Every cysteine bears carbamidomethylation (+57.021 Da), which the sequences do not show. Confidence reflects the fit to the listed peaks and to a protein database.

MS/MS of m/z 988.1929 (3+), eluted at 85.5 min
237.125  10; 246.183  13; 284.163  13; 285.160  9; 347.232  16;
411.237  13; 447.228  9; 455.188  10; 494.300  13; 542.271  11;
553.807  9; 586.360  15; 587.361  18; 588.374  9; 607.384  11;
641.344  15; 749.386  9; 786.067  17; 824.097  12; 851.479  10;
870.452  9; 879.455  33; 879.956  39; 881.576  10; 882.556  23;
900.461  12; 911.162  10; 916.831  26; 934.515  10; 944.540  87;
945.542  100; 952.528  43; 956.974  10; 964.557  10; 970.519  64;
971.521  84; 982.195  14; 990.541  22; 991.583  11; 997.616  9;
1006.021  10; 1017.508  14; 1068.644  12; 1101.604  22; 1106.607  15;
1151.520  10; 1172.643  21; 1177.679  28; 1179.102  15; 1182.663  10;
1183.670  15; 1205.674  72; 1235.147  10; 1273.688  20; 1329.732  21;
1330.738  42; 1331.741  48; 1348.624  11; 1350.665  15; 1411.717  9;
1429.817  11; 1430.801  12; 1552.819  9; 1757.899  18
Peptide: VDGNRVPLTPGVPYSHTAHEVELFTVK
Certainty: almost certain, 99%
Calculated monoisotopic mass: 2961.5349 Da
Precursor error: +7.4 ppm
Intensity explained: 39%
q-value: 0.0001
Source protein: Hemelipoglycoprotein, putative (IscW_ISCW012424, B7QGE3)
Fragment ions:
m/z 246.183: y2
m/z 347.232: y3
m/z 494.300: y4
m/z 607.384: y5
m/z 1101.604: y9
m/z 1172.643: y10
m/z 1273.688: y11
m/z 749.386: y13²⁺
m/z 1757.899: y15
m/z 879.455: y15²⁺
m/z 1006.021: y18²⁺
m/z 916.831: y25³⁺
m/z 542.271: b5
m/z 641.344: b6
m/z 851.479: b8
m/z 952.528: b9
m/z 1106.607: b11
m/z 553.807: b11²⁺
m/z 1205.674: b12
m/z 1552.819: b15
m/z 1235.147: b23²⁺
m/z 870.452: y15-H2O²⁺
m/z 934.515: b9-H2O
m/z 1177.679: a12
m/z 982.195: parent-H2O³⁺
m/z 447.228: internal-VPYS
m/z 879.956: y15²⁺ 13C

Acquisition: Organisms in this study: Ixodes scapularis and Oryctolagus cuniculus. Sample details: extract: urea protein extract, trypsin digest. Digestion protease: trypsin. Mass spectrometer used: Q Exactive HF.